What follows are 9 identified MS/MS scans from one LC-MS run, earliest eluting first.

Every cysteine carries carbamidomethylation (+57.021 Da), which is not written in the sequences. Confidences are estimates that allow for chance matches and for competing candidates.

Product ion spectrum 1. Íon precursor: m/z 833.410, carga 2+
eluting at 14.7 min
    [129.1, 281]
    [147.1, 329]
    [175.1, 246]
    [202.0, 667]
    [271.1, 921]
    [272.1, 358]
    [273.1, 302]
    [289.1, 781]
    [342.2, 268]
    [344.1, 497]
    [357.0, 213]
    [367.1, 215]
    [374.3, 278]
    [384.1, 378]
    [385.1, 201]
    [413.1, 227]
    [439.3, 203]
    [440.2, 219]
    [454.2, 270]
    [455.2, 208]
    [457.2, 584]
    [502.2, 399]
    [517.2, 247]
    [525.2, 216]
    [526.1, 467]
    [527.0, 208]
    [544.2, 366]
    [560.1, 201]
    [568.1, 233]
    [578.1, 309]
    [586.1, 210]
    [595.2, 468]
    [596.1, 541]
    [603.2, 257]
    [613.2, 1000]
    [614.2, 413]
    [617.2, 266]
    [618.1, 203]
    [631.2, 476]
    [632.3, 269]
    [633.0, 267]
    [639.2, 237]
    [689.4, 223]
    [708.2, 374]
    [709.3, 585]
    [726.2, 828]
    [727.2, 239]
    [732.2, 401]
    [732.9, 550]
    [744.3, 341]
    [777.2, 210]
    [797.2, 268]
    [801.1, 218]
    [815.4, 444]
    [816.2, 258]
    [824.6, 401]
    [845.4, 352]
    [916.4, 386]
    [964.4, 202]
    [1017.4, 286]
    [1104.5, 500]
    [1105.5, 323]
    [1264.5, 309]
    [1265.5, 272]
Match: SNSICSTALDDKNIK - 99%
Intensity explained: 42%
Bond coverage: 12 of 14
Ions assigned: 129.1 is y1-18, 147.1 is y1, 202.0 is b2, 271.1 is b3-18, 289.1 is b3, 357.0 is y3-17, 374.3 is y3, 384.1 is b4-18, 502.2 is y4, 544.2 is b5-18, 617.2 is y5, 631.2 is b6-18, 633.0 is y11(2+), 689.4 is y12(2+), 732.2 is y6, 732.9 is y13(2+), 824.6 is p-18(2+), 845.4 is y7, 916.4 is y8, 1017.4 is y9, 1104.5 is y10, 1105.5 is y10 13C, 1264.5 is y11, 1265.5 is y11 13C

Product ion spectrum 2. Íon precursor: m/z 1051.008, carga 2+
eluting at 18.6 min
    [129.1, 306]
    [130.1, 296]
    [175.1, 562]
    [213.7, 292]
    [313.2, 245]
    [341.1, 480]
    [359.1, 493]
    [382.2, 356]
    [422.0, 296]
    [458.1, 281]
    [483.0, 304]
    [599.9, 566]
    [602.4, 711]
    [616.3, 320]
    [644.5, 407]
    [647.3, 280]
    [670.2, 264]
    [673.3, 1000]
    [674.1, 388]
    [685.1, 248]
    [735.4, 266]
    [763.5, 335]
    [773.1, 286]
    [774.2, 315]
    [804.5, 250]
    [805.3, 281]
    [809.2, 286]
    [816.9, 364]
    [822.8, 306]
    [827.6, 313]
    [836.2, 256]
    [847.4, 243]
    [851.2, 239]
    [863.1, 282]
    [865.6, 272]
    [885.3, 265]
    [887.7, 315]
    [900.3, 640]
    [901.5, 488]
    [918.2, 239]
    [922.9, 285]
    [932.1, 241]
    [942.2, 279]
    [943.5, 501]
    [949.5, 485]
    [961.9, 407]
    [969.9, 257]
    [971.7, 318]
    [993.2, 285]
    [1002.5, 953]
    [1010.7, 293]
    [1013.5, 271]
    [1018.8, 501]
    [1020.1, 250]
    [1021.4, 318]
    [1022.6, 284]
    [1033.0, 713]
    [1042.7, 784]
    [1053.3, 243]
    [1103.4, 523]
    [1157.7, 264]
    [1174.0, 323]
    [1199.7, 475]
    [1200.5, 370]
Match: SKNQNNSEWINIAENPSR - 99%
Intensity explained: 27%
Bond coverage: 10 of 17
Protein match: Coilin (coil, A1Z7A8)
Ions assigned: 175.1 is y1, 313.2 is b3-17, 359.1 is y3, 458.1 is b4, 602.4 is y5, 673.3 is y6, 674.1 is y6 13C, 773.1 is b7, 885.3 is b8-17, 900.3 is y8, 943.5 is y16(2+), 1013.5 is y9, 1199.7 is y10, 1200.5 is y10 13C

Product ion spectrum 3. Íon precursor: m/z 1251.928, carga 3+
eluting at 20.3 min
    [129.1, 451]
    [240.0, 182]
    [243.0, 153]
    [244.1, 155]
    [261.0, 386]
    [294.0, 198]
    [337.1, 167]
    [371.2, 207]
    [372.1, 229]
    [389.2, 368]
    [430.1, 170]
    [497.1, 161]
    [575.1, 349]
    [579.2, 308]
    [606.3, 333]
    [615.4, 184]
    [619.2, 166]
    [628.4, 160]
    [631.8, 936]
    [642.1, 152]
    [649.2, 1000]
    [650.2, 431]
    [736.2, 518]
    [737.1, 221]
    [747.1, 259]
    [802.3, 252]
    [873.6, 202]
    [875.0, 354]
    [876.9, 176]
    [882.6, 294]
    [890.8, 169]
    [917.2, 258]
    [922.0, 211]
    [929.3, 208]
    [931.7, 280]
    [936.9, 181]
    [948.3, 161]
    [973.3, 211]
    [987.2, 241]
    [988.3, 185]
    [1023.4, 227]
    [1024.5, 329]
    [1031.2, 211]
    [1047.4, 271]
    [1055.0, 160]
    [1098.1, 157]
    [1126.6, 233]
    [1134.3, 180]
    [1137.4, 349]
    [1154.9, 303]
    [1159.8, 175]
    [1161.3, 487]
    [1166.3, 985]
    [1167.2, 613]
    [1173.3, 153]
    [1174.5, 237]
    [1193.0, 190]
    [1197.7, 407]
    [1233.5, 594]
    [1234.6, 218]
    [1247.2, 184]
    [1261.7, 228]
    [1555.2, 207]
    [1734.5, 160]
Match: KEPSHNNNNNIVMNSSINSGMTHPISSLSPYQNK - 99%
Intensity explained: 47%
Bond coverage: 14 of 33
Protein match: Replication protein A 70 kDa DNA-binding subunit (RPA1, Q24492)
Ions assigned: 240.0 is b2-18, 243.0 is y2-18, 244.1 is y2-17, 261.0 is y2, 337.1 is b3-18, 372.1 is y3-17, 389.2 is y3, 575.1 is b10(2+), 579.2 is b5, 631.8 is b11(2+), 649.2 is y5, 650.2 is y5 13C, 736.2 is y6, 737.1 is y6 13C, 802.3 is y14(2+), 890.8 is b16(2+), 922.0 is y17-18(2+), 987.2 is y18(2+), 1023.4 is y9, 1031.2 is y19(2+), 1166.3 is y32(3+), 1193.0 is b22(2+), 1233.5 is y11, 1234.6 is y11 13C

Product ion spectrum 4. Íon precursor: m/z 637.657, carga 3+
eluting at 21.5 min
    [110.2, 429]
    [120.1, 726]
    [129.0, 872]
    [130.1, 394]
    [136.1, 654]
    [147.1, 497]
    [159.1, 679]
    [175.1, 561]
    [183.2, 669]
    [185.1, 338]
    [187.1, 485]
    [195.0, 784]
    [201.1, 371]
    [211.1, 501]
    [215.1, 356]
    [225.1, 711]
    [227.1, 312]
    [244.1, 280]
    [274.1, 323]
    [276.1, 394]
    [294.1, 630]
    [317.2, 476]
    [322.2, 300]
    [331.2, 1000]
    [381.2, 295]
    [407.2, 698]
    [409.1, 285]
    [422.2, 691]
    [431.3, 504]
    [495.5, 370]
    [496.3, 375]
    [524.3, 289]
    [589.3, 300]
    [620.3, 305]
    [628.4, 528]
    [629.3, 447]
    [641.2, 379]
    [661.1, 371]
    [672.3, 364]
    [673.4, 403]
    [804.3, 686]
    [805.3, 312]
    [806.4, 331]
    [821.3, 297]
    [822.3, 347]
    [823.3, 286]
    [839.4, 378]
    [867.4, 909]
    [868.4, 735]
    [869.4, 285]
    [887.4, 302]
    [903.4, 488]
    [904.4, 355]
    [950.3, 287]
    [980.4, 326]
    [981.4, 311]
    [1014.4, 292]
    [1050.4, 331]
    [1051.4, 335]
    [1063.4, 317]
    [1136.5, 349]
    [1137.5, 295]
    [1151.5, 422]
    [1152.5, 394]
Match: HSPDSHVTFVMSNALIR - 99%
Intensity explained: 29%
Bond coverage: 10 of 16
Protein match: STING ER exit protein (Steep1, Q9V412)
Ions assigned: 120.1 is imm(F), 175.1 is y1, 225.1 is b2, 294.1 is a3, 331.2 is b6(2+), 409.1 is a4, 431.3 is b8(2+), 524.3 is b5, 661.1 is b6, 673.4 is y6, 804.3 is y7, 805.3 is y7 13C, 887.4 is y16(2+), 903.4 is y8, 904.4 is y8 13C, 1050.4 is y9, 1151.5 is y10

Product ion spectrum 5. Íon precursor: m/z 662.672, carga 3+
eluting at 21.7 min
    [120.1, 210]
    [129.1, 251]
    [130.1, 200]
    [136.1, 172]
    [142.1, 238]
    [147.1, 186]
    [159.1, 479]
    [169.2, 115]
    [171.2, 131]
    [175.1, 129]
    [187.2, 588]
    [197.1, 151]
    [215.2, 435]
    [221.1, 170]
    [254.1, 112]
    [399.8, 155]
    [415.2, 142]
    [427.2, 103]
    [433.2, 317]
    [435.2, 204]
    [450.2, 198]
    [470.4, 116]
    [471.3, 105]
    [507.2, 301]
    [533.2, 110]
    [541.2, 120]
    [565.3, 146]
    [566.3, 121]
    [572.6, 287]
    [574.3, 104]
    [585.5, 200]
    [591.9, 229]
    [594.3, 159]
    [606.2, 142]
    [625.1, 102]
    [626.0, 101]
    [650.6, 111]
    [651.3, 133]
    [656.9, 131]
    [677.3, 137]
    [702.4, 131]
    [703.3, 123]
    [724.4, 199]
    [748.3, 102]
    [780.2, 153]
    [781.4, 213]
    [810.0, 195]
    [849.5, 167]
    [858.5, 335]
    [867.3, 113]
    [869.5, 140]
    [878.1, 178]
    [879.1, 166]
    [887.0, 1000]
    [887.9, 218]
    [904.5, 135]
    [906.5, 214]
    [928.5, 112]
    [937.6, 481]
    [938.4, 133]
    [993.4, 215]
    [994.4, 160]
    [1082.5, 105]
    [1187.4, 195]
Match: QNNVEAAAAAAATTQSVVNR - 90%
Intensity explained: 14%
Bond coverage: 6 of 19
Protein match: Activated Cdc42 kinase Ack (Ack, Q9VZI2)
Ions assigned: 175.1 is y1, 215.2 is a2, 574.3 is y5, 702.4 is y6, 781.4 is b8-17, 849.5 is b18(2+), 869.5 is b9, 904.5 is y8, 906.5 is b19(2+), 1082.5 is b12

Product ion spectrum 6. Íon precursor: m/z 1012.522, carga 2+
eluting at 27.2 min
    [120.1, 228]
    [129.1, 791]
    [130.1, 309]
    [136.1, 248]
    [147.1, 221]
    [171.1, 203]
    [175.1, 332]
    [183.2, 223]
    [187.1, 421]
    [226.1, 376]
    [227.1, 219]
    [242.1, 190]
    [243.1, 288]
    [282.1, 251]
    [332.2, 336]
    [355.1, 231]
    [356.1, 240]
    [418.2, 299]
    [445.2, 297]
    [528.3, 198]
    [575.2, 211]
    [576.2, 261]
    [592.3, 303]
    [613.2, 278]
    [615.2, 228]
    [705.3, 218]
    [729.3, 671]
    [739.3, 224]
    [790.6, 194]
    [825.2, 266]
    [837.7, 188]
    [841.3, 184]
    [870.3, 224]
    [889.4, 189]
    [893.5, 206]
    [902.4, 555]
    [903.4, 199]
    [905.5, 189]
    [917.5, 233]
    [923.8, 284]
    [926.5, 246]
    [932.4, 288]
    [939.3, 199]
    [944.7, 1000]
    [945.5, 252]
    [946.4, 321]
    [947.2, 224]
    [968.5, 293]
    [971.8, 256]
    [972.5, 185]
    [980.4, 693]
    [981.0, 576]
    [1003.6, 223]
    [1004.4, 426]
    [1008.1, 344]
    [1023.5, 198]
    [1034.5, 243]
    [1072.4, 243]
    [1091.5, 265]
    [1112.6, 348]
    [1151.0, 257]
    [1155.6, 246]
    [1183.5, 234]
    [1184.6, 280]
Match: KVFNDSGEIESIIM[Oxidation]LGQK - 90%
Intensity explained: 23%
Bond coverage: 7 of 17
Protein match: DNA-binding protein modulo (mod, P13469)
Ions assigned: 120.1 is imm(F), 129.1 is y1-18, 147.1 is y1, 332.2 is y3, 445.2 is y4, 575.2 is y5-17, 576.2 is a5, 592.3 is y5, 705.3 is y6, 790.6 is b14(2+), 905.5 is y8, 972.5 is b9-18, 1003.6 is p-18(2+), 1004.4 is p-17(2+), 1034.5 is y9

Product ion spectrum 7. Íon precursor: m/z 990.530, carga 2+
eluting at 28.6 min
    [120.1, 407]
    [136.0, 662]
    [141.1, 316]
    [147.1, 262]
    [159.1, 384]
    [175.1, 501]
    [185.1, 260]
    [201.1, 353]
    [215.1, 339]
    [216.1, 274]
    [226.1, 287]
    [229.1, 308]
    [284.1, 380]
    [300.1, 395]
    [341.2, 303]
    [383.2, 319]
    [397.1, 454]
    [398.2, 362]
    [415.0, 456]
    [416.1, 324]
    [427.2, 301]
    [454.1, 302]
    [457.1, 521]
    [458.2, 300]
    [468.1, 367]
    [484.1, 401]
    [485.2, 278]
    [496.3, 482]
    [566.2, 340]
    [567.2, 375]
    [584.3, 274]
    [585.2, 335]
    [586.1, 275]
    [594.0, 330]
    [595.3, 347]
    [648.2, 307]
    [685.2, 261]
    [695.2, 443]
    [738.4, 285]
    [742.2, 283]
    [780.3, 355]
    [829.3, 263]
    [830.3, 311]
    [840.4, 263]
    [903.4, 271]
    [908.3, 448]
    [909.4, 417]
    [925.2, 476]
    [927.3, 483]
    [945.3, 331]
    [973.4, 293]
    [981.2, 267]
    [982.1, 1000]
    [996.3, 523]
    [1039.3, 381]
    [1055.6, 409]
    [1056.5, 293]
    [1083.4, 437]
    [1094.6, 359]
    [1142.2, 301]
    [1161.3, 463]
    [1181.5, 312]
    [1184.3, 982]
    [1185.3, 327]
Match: QNDIQSLSSVGLLELAHR - 99%
Intensity explained: 17%
Bond coverage: 8 of 17
Protein match: UDP-N-acetylglucosamine--peptide N-acetylglucosaminyltransferase 110 kDa subunit (sxc, Q7KJA9)
Ions assigned: 175.1 is y1, 215.1 is a2, 226.1 is b2-17, 383.2 is y3, 496.3 is y4, 738.4 is y6, 903.4 is b17(2+), 908.3 is y8, 973.4 is b9, 981.2 is p-18(2+), 1094.6 is y10, 1181.5 is y11

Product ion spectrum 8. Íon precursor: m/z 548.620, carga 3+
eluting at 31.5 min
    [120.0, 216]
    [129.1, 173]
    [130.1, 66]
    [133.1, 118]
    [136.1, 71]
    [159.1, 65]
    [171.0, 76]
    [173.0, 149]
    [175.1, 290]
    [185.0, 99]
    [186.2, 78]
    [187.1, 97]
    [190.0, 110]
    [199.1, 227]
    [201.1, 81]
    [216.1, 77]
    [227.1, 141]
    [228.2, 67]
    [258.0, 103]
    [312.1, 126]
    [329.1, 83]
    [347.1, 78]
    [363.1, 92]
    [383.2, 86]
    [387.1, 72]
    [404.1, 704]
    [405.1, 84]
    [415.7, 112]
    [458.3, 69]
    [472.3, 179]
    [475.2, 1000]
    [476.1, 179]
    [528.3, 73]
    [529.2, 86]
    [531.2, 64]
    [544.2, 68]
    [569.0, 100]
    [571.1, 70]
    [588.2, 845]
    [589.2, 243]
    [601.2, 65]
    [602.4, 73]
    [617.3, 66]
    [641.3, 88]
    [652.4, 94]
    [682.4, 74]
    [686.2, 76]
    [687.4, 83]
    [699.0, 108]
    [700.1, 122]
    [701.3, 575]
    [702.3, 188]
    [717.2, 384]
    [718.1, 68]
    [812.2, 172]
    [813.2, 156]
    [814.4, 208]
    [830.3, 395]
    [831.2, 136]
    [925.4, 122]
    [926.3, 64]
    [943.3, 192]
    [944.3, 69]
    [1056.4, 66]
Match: QEAAEGMLIILAGGDR - 99%
Intensity explained: 65%
Bond coverage: 10 of 15
Protein match: Cytokine-like nuclear factor N-PAC (Ndf, Q8T079)
Ions assigned: 175.1 is y1, 258.0 is b2, 312.1 is b3-17, 329.1 is b3, 347.1 is y3, 387.1 is y4-17, 404.1 is y4, 405.1 is y4 13C, 415.7 is b8(2+), 472.3 is b9(2+), 475.2 is y5, 476.1 is y5 13C, 529.2 is b5 or b10(2+), 588.2 is y6, 589.2 is y6 13C, 701.3 is y7, 702.3 is y7 13C, 717.2 is b7, 718.1 is b7 13C, 812.2 is b8-18, 814.4 is y8, 830.3 is b8, 831.2 is b8 13C, 925.4 is b9-18, 943.3 is b9, 944.3 is b9 13C, 1056.4 is b10

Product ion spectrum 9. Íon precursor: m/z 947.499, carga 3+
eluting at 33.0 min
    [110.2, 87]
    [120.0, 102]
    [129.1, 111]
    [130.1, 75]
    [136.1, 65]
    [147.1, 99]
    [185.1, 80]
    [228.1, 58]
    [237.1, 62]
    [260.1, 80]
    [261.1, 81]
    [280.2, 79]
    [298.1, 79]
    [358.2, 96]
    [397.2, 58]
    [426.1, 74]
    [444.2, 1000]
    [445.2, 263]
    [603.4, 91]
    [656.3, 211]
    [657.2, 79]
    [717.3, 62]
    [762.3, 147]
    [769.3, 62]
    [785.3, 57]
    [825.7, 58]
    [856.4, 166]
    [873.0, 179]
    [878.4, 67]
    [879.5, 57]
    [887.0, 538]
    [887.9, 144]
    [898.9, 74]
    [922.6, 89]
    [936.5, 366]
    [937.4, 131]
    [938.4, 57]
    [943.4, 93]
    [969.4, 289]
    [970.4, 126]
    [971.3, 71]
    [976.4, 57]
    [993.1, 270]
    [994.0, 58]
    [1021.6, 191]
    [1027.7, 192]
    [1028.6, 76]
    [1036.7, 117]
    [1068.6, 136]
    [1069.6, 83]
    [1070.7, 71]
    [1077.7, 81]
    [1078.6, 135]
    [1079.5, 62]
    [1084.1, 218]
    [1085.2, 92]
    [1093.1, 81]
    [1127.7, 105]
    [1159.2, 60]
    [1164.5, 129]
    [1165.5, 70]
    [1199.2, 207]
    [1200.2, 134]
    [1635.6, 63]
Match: GFGYVELENREDLIHVLSLPDPSIK - 99%
Intensity explained: 66%
Bond coverage: 13 of 24
Protein match: Eukaryotic initiation factor 4B (eIF4B, Q7PLL3)
Ions assigned: 110.2 is imm(H), 120.0 is imm(F), 129.1 is y1-18, 136.1 is imm(Y), 147.1 is y1, 260.1 is y2, 280.2 is y5(2+), 397.2 is a4, 426.1 is y4-18, 444.2 is y4, 445.2 is y4 13C, 603.4 is y11(2+), 656.3 is y6, 657.2 is y6 13C, 762.3 is b13(2+), 769.3 is y7, 856.4 is y8, 887.0 is b15(2+), 936.5 is b16(2+), 969.4 is y9, 970.4 is y9 13C, 993.1 is b17(2+), 1027.7 is b18-18(2+), 1036.7 is b18(2+), 1068.6 is y10, 1069.6 is y10 13C, 1084.1 is b19-18(2+), 1093.1 is b19(2+), 1159.2 is y20(2+), 1165.5 is b10, 1199.2 is b21(2+), 1635.6 is b14

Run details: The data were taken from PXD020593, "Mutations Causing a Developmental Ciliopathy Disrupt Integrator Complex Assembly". Species in the dataset: Drosophila melanogaster and Homo sapiens. Conditions of this sample: strain: S2. Digest: trypsin. Note that the instrument was Orbitrap Fusion. MS2 resolution: low (0.5 m/z tolerance).